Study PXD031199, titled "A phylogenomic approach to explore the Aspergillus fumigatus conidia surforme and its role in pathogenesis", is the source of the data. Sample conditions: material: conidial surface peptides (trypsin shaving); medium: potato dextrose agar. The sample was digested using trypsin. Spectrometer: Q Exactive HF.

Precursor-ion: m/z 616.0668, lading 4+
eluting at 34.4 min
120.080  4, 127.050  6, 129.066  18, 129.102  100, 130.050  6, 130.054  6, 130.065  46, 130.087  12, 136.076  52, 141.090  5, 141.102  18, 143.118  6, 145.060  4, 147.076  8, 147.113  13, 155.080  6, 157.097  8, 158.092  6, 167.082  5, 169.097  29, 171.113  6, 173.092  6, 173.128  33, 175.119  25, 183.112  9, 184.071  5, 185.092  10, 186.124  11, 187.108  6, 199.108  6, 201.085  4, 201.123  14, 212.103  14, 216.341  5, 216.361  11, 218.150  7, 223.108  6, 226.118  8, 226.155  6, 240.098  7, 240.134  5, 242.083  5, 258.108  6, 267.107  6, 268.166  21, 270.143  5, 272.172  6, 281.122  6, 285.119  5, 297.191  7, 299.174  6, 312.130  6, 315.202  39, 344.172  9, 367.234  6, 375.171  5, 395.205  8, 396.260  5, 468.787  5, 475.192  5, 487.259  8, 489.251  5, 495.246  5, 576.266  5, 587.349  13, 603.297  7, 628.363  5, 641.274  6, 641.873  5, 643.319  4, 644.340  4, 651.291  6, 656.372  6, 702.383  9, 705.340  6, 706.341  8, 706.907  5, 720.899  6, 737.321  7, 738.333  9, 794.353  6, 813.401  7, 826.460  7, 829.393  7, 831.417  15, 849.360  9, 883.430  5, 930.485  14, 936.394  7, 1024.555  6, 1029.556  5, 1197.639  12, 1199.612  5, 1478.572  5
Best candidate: ISSPNYHEHAKPAVVEDSGKPAK [90%]
PTMs: none | Chemical formula: C108H169N31O35 | Calculated mass: 2460.2397 Da | Precursor error: -0.7 ppm | Intensity explained: 41% | Observed mass: 2460.238 Da | Stretches of unproven order: I1-S2, S3-K11, P12-A13, S18-K20
Assignments: 147.113 is y1 | 218.150 is y2 | 315.202 is y3 | 587.349 is y6 | 702.383 is y7 | 831.417 is y8 | 930.485 is y9 | 1029.556 is y10 | 1197.639 is y12 | 201.123 is b2 | 129.102 is y1-H2O | 130.087 is y1-NH3 | 297.191 is y3-H2O | 813.401 is y8-H2O | 183.112 is b2-H2O | 270.143 is b3-H2O | 173.128 is a2 | 268.166 is PAV internal | 367.234 is PAVV internal | 396.260 is KPAV internal | 136.076 is immonium Y